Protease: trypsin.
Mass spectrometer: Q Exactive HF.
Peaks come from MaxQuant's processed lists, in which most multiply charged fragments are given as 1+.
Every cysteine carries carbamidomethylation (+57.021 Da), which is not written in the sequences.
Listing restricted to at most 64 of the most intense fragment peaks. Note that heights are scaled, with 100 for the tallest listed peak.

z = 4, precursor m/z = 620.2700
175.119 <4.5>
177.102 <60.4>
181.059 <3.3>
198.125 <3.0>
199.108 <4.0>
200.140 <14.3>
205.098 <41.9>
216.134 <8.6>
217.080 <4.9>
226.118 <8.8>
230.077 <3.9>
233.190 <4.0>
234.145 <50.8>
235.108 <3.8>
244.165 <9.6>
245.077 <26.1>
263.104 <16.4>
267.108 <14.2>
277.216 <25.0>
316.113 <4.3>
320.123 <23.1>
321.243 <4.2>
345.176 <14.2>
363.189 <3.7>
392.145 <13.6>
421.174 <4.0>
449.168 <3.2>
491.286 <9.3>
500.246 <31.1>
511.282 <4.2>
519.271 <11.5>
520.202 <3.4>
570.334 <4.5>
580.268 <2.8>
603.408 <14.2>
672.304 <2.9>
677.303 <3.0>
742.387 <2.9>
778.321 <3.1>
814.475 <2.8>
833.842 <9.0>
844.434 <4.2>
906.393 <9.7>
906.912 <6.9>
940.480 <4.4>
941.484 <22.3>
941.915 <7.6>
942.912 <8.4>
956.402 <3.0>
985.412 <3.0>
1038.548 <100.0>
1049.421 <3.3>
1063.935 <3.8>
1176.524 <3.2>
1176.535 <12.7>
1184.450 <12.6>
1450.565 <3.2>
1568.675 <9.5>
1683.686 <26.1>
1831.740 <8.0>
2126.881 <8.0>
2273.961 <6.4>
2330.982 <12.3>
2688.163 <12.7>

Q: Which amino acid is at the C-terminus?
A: Lysine, written K.

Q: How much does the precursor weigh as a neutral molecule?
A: Mass (neutral) 2477.051 Da, computed as (m/z − 1.00728) × 4.

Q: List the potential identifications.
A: {"FGFDEAKDNYDNAYRGDHESK": "almost certain"}

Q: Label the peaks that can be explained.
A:
ion	m/z
a2	177.10
int. AK	200.14
b2	205.10
y2-18	216.13
int. ES	217.08
int. DN	230.08
y2	234.15
int. AY	235.11
int. DE	245.08
int. FD	263.10
int. HE	267.11
int. DEA	316.11
int. GFD	320.12
y3-18	345.18
y3	363.19
int. FDE	392.15
int. GFDE	449.17
y4	500.25
y10-17^2	580.27
y6	672.30
y14-17^2	833.84
y15^2	906.39
y16^2	941.92
b18-18^2	1049.42
y18^2	1063.94
y10	1176.54
y13	1568.68
y14	1683.69
y18	2126.88
y19	2273.96
y20	2330.98